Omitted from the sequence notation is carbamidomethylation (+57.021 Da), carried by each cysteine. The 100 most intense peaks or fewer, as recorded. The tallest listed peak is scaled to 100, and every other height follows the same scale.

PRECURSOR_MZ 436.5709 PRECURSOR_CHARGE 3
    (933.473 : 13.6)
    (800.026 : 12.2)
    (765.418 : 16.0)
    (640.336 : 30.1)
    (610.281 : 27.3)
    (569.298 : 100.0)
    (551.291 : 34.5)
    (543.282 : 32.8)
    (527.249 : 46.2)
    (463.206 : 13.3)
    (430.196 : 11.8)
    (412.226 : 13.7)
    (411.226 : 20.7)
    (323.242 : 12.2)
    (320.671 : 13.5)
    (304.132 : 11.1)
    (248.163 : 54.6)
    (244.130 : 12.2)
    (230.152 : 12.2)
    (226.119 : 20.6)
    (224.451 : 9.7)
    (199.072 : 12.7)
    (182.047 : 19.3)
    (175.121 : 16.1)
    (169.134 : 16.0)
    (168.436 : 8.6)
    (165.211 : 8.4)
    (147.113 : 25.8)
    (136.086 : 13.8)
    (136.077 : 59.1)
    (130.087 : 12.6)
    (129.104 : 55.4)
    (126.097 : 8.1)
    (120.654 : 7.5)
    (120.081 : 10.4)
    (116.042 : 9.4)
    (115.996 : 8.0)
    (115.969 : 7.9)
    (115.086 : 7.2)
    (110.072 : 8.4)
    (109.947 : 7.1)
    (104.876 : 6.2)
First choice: IDKGEPVGTYTK
Confidence in the match: 99%
Modifications: none | Theoretical neutral mass: 1306.6769 Da | Bonds covered: 6 of 11 | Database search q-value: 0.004 | Neutral mass: 1306.691 Da
Assignments: 147.113 y1, 248.163 y2, 411.226 y3, 569.298 y5, 765.418 y7, 543.282 b5, 640.336 b6, 320.671 b6²⁺, 129.104 y1-H2O, 130.087 y1-NH3, 230.152 y2-H2O, 551.291 y5-H2O, 933.473 y9-H2O, 244.130 int DK, 430.196 int DKGE, 136.077 immonium Y

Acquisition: Protease: trypsin. Mass spectrometer: Orbitrap Fusion Lumos. Fragmentation method: HCD.